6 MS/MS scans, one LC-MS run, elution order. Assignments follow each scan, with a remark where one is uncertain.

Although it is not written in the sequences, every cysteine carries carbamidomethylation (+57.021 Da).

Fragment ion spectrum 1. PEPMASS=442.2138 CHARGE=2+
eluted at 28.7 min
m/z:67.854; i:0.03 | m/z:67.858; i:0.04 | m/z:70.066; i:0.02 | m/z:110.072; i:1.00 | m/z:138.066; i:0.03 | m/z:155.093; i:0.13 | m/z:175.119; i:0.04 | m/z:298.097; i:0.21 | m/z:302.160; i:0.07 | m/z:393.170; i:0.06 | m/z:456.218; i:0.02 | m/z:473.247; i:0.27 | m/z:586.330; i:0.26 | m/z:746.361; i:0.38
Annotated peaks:
imm. P	70.066
imm. H	110.072
y(1)	175.119
b(2)	298.097
b(3)-H2O	393.170
y(4)-NH3	456.218
y(4)	473.247
y(5)	586.330
y(6)	746.361
Leading candidate: HCLPNSR, 99%
Modified residues: only the fixed ones | Precursor mass error: +0.0 ppm | Precursor neutral mass: 882.413 Da

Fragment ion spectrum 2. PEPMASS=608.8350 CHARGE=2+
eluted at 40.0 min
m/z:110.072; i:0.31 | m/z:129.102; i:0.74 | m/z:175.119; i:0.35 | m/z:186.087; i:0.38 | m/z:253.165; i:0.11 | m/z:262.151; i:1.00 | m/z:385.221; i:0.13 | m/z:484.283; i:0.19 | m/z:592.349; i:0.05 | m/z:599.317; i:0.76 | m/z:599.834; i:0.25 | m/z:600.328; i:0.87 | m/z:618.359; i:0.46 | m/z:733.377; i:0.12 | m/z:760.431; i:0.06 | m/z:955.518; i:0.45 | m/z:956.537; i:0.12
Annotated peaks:
y(1)	175.119
b(2)-NH3	253.165
y(2)	262.151
b(4)	484.283
b(5)	599.317
prec-H2O++	599.834
prec-NH3++	600.328
y(5)	618.359
y(6)	733.377
b(8)	955.518
Leading candidate: LRVDDKVESR, 90%
Modified residues: none | Precursor mass error: -1.4 ppm | Precursor neutral mass: 1215.655 Da

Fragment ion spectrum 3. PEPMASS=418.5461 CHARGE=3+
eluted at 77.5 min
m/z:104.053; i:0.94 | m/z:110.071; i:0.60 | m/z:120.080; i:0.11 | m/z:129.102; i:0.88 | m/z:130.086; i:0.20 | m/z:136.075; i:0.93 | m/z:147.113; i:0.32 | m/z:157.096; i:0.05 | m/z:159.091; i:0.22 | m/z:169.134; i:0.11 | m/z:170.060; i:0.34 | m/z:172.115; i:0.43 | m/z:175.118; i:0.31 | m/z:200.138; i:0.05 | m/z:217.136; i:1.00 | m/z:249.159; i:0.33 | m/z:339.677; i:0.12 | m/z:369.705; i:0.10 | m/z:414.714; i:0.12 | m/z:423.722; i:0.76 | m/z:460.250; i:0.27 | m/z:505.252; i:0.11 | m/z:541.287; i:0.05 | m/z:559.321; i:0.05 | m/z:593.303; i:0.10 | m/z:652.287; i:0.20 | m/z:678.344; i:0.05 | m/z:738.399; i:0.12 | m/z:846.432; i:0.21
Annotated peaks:
imm. M	104.053
imm. H	110.071
y(1)-H2O	129.102
y(1)-NH3	130.086
imm. Y	136.075
y(1)	147.113
imm. W	159.091
a(2)	217.136
y(5)++	339.677
y(7)++	423.722
b(4)	505.252
y(4)	541.287
y(5)	678.344
y(7)	846.432
Leading candidate: MLYPAHAWHK, 99%
Modified residues: none | Precursor mass error: -0.8 ppm | Precursor neutral mass: 1252.616 Da

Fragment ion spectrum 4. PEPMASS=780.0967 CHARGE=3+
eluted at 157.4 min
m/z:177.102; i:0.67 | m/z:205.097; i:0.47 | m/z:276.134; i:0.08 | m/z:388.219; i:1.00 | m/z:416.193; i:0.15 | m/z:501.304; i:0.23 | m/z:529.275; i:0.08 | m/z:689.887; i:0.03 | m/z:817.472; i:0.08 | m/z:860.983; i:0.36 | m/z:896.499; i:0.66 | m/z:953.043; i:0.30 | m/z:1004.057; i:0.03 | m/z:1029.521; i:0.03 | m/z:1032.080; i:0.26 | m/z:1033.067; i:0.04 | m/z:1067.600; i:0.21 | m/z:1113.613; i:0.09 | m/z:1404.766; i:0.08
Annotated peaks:
a(2)	177.102
b(2)	205.097
b(3)	276.134
y(4)	388.219
b(5)-H2O	416.193
y(5)	501.304
b(6)-H2O	529.275
y(13)++	689.887
y(16)++	817.472
y(17)++	860.983
y(18)++	896.499
y(19)++	953.043
y(21)++	1032.080
y(22)++	1067.600
y(11)	1113.613
Leading candidate: GFAGTIASGVVHKGDEIVVLPSGK, 45% / GFAGTLASGVVHKGDEIVVLPSGK, 45%
Precursor neutral mass: 2337.268 Da

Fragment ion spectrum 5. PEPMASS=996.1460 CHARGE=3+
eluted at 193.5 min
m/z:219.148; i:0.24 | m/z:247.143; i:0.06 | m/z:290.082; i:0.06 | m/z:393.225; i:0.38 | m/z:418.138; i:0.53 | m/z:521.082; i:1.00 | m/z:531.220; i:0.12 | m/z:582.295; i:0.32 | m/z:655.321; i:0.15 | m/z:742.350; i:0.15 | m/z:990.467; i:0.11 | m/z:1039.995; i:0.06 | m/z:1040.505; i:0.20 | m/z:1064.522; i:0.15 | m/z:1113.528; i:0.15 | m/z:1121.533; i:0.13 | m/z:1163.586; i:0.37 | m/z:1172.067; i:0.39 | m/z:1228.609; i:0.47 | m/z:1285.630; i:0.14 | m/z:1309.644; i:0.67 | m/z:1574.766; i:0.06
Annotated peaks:
b(2)	290.082
b(3)	418.138
b(4)	531.220
y(19)++	990.467
y(20)++	1039.995
y(21)++	1121.533
y(22)++	1172.067
y(23)++	1228.609
Leading candidate: CEQILTYVEEAEAEASDAHARPAGQLK, 90%
Modified residues: only the fixed ones | Precursor mass error: +0.8 ppm | Precursor neutral mass: 2985.416 Da

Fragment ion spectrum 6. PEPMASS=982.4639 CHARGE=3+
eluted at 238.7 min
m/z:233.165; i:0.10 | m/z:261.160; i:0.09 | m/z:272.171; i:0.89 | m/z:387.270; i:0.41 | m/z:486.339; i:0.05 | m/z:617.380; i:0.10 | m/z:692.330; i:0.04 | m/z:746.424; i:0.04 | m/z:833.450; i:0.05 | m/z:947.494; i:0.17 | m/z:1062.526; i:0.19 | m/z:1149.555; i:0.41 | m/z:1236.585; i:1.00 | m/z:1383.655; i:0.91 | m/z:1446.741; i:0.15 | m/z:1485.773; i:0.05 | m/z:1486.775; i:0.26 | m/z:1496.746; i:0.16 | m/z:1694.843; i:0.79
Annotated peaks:
internal LF-CO	233.165
internal LF	261.160
y(3)	387.270
y(4)	486.339
y(5)	617.380
b(6)	692.330
y(6)	746.424
y(7)	833.450
y(8)	947.494
y(9)	1062.526
y(10)	1149.555
y(11)	1236.585
y(12)	1383.655
y(13)	1496.746
Leading candidate: GYEQTLEEVTNNALFSSDNSEMVLVR, 90%
Modified residues: none | Precursor mass error: -2.1 ppm | Precursor neutral mass: 2944.370 Da

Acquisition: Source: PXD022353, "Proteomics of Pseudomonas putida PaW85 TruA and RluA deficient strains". Taxon: Pseudomonas putida KT2440. The sample: strain: PaW85 (KT2440 isogenic); material: whole cells; genotype: wild type; medium: M9 glucose + casamino acids; time: mid-log phase. Protease for the digest: trypsin. Instrument used: LTQ Orbitrap XL.